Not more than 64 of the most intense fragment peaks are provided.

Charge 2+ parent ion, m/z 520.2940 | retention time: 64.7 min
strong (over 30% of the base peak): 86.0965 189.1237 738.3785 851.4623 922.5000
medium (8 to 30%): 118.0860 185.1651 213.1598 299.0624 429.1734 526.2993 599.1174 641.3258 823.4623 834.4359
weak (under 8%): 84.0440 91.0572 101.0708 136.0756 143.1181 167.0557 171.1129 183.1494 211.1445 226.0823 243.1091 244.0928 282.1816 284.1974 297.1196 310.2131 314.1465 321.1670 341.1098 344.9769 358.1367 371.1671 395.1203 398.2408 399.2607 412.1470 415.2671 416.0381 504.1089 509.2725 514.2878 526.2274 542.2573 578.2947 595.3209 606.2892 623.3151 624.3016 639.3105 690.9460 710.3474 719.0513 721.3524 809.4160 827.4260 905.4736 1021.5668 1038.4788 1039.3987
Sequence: VIANQDPIAV (confidence 99%)
Formula: C46H78N12O15 | Theoretical neutral mass: 1038.5710 Da | Error: +2.4 ppm | Intensity explained: 81% | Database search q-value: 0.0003 | Protein match: Pro-neuregulin-1, membrane-bound isoform (NRG1, Q02297) | Protein positions: 631-640 | Taxon: Homo sapiens | Order not shown by the fragments: V1-I2
Ions assigned: imm Q-NH3 = 84.0440; imm L/I = 86.0965; imm Q = 101.0708; y1 = 118.0860; y2-H2O = 171.1129; internal PI-CO = 183.1494; a2 = 185.1651; y2 = 189.1237; internal PI = 211.1445; b2 = 213.1598; internal NQ = 243.1091; internal QD = 244.0928; internal PIA = 282.1816; b3 = 284.1974; internal ANQ = 314.1465; internal NQD = 358.1367; b4 = 398.2408; y4 = 399.2607; internal ANQD = 429.1734; b5-NH3 = 509.2725; y5 = 514.2878; b5 = 526.2993; b6-H2O = 623.3151; b6-NH3 = 624.3016; b6 = 641.3258; b7-NH3 = 721.3524; b7 = 738.3785; y8-H2O = 809.4160; a8 = 823.4623; y8 = 827.4260; b8-NH3 = 834.4359; b8 = 851.4623; b9-NH3 = 905.4736; b9 = 922.5000

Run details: The sample was sourced from Homo sapiens. Experimental condition: run type: fraction series; strain: SK-N-MC expressing HLA-A*02:01; material: cells; health: Ewing sarcoma; treatment: untreated; extract: HLA class I peptides (bb7.2 immunoprecipitation); fraction: 7. Proteolytic digestion was not part of the sample preparation. Data were collected on Orbitrap Fusion.